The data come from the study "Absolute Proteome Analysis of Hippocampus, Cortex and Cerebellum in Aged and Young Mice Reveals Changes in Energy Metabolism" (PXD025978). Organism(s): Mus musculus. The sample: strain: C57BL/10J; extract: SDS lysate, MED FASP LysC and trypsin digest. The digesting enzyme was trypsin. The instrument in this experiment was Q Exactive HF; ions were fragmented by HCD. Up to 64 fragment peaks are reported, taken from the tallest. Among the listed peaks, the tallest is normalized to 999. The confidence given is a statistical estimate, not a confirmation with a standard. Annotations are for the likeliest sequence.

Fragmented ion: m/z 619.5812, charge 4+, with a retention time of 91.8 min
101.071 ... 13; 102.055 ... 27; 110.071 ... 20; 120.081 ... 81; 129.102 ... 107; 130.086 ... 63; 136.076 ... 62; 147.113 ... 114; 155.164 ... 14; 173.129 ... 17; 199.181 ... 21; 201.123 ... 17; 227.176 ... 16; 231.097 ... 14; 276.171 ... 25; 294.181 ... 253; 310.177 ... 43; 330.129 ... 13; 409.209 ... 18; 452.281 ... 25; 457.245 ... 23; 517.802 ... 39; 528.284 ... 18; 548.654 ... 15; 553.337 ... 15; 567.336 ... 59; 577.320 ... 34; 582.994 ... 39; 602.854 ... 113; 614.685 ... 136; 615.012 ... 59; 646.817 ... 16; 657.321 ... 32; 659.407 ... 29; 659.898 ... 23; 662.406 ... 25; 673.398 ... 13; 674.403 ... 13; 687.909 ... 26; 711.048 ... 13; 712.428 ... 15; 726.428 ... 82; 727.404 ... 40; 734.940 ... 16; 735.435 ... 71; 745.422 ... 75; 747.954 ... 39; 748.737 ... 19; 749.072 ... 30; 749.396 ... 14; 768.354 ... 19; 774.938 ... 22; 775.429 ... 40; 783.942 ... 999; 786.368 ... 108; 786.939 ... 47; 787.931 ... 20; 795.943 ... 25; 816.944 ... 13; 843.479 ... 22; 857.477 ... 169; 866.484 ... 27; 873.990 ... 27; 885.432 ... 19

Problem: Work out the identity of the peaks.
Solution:
y_1: 147.113
y_2: 310.177
y_3: 457.245
y_4: 528.284
y_5: 657.321
y_6: 786.368
y_7: 885.432
b_2: 227.176
b_8^2: 452.281
b_9^2: 517.802
b_10^2: 567.336
b_11^2: 602.854
b_13^2: 687.909
b_14^2: 745.422
b_15^2: 795.943
y_1-H2O: 129.102
y_1-NH3: 130.086
y_6-H2O: 768.354
b_15-H2O^2: 786.939
a_2: 199.181
internal EEA: 330.129
Imm-E: 102.055
Imm-H: 110.071
Imm-F: 120.081
Imm-Y: 136.076

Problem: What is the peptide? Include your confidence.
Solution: ILVLRNHGMVALGDTVEEAFYK
Assignment confidence: firm, 99%
Alternatives: none in contention

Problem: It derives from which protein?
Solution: Beta-adducin (Add2, Q9QYB8), residues 284 to 305.

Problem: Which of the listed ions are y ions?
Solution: y1, y2, y3, y4, y5, y6 and y7.

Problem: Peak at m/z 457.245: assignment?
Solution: The peak at m/z 457.245 is y_3: the last 3 residues (FYK), charge 1+.

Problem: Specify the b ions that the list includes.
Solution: b2, b8, b9, b10, b11, b13, b14 and b15.